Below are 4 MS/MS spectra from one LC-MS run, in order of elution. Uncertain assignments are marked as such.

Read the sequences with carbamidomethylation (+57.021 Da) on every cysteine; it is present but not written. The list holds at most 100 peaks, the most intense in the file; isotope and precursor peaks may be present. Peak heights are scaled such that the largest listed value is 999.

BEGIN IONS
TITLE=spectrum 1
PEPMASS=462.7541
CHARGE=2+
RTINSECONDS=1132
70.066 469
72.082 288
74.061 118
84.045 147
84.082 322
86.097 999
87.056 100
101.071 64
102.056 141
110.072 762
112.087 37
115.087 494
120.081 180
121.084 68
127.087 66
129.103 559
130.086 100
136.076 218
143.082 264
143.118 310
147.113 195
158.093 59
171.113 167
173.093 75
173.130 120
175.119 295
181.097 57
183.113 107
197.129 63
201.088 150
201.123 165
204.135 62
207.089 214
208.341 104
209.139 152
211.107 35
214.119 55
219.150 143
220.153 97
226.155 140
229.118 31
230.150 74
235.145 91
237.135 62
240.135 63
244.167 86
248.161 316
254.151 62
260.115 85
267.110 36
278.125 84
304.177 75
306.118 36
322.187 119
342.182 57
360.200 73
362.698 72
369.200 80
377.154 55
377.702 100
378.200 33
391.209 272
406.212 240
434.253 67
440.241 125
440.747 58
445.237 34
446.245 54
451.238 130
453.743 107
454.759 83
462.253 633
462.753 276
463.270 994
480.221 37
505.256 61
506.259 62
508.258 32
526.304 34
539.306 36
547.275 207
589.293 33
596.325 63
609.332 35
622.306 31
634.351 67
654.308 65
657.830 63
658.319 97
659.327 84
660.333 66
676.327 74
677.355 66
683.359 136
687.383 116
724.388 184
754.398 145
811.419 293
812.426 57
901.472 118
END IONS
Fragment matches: nothing assigned
Leading candidate: no confident match

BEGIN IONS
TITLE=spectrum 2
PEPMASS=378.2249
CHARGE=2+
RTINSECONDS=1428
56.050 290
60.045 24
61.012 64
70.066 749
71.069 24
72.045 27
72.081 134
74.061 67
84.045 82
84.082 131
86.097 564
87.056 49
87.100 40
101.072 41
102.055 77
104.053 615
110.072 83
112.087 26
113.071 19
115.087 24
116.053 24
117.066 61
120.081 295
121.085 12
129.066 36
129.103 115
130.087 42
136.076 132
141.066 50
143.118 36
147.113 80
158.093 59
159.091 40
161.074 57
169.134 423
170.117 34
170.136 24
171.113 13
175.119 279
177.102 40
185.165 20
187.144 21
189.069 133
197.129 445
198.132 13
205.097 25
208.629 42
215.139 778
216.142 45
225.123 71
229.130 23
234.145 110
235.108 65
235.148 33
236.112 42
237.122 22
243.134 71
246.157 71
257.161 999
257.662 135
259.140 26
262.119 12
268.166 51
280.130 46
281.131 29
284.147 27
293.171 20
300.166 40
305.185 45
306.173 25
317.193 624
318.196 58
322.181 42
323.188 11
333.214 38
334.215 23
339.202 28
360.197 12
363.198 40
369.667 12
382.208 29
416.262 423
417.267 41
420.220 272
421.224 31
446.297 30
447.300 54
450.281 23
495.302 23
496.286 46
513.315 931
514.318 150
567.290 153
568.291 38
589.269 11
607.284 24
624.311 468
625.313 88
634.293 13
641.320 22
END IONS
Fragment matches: 70.066 is immonium P; 71.069 is immonium P isotope; 72.081 is immonium V; 84.045 is immonium E-H2O; 86.097 is immonium L/I; 87.100 is immonium L/I isotope; 102.055 is a1+; 112.087 is immonium R-NH3; 143.118 is internal VA-CO; 158.093 is y1-NH3+; 169.134 is internal PV-CO; 170.136 is internal PV-CO isotope; 171.113 is internal VA; 175.119 is y1+; 197.129 is internal PV; 198.132 is internal PV isotope; 215.139 is a2+; 216.142 is a2+ isotope; 225.123 is b2-H2O+; 229.130 is y2-NH3+; 243.134 is b2+; 246.157 is y2+; 257.161 is y5++; 257.662 is y5++ isotope; 268.166 is internal PVA; 300.166 is y3-NH3+; 317.193 is y3+; 318.196 is y3+ isotope; 339.202 is internal PVAA; 416.262 is y4+; 417.267 is y4+ isotope; 496.286 is y5-NH3+; 513.315 is y5+; 514.318 is y5+ isotope
Leading candidate: ELPVAAR
Confidence: fairly confident
Lower-ranked matches: n/a
Calculated monoisotopic mass: 754.4337 Da
Looks chimeric with: MGFGSTR [z=2] - 189.069 is b2+; 363.198 is y3+; 420.220 is y4+; 567.290 is y5+; 624.311 is y6+

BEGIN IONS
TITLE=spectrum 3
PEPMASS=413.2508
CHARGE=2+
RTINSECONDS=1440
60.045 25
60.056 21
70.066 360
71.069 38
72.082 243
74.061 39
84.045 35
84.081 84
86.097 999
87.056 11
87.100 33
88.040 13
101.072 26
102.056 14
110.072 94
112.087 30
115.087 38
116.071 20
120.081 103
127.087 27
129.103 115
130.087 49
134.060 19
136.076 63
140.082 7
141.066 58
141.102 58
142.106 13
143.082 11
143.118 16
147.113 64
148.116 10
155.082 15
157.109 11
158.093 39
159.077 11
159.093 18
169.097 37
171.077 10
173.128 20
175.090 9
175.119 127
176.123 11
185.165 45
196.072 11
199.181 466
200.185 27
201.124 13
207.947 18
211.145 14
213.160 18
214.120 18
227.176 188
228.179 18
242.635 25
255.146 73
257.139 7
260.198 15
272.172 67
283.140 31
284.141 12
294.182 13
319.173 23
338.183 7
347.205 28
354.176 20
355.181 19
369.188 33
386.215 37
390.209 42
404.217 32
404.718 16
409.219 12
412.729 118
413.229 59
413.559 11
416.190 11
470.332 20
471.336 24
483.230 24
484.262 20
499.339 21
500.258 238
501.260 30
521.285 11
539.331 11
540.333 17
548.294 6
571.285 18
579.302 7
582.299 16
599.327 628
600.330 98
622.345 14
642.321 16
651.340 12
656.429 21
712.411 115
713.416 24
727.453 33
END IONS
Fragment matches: 70.066 is immonium P; 71.069 is immonium P isotope; 72.082 is immonium V; 86.097 is immonium L/I; 87.056 is immonium N; 87.100 is immonium L/I isotope; 112.087 is immonium R-NH3; 157.109 is y1-H2O+; 158.093 is y1-NH3+; 175.119 is y1+; 176.123 is y1+ isotope; 185.165 is internal LV-CO; 199.181 is a2+; 200.185 is a2+ isotope; 213.160 is internal LV; 214.120 is internal VN; 227.176 is b2+; 228.179 is b2+ isotope; 255.146 is y2-NH3+; 272.172 is y2+; 369.188 is y3-NH3+; 386.215 is y3+; 483.230 is y4-NH3+; 500.258 is y4+; 501.260 is y4+ isotope; 582.299 is y5-NH3+; 599.327 is y5+; 600.330 is y5+ isotope; 712.411 is y6+; 713.416 is y6+ isotope
Leading candidate: LLVNNPR
Confidence: confident
Lower-ranked matches: n/a
Calculated monoisotopic mass: 824.4868 Da

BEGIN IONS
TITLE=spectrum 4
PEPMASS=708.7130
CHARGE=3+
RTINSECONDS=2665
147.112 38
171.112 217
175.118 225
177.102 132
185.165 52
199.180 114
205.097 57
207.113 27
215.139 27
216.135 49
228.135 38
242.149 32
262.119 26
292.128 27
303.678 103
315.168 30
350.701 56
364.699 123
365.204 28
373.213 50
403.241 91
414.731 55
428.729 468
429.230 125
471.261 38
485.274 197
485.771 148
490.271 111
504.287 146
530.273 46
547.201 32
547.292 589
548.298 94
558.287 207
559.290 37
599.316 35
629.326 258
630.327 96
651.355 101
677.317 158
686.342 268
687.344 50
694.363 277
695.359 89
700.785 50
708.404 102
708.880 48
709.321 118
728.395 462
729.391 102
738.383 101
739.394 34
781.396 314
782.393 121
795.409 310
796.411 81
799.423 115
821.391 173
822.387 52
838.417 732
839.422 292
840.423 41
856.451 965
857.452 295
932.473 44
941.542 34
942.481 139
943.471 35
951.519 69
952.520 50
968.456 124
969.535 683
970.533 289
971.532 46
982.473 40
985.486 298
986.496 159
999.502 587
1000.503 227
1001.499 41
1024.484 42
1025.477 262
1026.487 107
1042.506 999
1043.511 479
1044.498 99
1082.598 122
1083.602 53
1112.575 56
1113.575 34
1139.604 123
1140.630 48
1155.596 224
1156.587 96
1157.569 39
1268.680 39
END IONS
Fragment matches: nothing assigned
Leading candidate: no peptide assigned

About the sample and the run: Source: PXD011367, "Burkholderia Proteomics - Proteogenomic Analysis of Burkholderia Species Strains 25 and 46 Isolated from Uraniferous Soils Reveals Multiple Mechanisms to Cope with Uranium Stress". Sample source (organism): Burkholderia sp. H5.7(2011). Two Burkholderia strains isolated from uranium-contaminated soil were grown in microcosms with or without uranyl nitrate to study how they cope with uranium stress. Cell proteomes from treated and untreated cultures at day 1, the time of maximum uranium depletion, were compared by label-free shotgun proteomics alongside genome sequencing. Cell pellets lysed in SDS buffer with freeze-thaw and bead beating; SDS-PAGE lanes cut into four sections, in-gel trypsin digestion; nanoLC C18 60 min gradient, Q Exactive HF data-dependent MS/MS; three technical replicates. Sample conditions: strain: SRS-46; genome: SAMN08567954; material: cells; treatment: untreated (no uranium); dose: 0 µM uranium; time: 1 day; medium: 4 M medium with 0.04% yeast extract. Proteolysis was carried out with trypsin.